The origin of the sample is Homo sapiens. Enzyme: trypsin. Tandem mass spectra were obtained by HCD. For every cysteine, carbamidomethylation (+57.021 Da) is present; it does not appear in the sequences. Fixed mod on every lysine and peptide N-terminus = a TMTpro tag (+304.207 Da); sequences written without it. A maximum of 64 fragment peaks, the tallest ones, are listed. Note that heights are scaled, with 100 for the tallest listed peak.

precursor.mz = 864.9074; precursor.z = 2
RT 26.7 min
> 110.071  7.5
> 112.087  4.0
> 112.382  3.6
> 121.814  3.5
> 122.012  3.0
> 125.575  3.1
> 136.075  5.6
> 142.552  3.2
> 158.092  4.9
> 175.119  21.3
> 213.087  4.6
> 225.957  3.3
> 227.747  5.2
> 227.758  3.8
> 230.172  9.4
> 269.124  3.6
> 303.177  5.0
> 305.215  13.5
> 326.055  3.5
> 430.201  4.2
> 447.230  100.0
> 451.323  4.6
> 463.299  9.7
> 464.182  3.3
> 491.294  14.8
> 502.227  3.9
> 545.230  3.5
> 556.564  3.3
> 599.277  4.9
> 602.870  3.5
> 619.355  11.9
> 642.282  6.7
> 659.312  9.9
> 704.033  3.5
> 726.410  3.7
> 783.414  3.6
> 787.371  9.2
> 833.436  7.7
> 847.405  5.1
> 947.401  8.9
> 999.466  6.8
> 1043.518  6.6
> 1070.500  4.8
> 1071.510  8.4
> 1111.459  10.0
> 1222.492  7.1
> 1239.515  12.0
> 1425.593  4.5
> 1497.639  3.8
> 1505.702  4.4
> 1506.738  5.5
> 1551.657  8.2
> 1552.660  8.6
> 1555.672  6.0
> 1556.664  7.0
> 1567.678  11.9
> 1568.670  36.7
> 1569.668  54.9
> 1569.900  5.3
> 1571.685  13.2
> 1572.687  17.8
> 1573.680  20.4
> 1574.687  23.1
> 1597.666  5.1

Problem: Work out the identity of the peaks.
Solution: [(112.087, "imm R-NH3"), (136.075, "imm Y"), (158.092, "y1-NH3"), (175.119, "y1"), (303.177, "y2"), (305.215, "tag ion"), (430.201, "y4-NH3"), (447.230, "y4"), (463.299, "a1"), (491.294, "b1"), (545.230, "y5-NH3"), (619.355, "b2"), (642.282, "y6-NH3"), (659.312, "y6"), (787.371, "y8"), (947.401, "y9"), (999.466, "b5"), (1070.500, "b6")]

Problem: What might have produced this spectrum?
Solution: WQYCGAPDGSQR [99%]

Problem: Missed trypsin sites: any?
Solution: None.

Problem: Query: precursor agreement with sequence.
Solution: By calculation the m/z is 864.9078, which means an error of -0.5 ppm.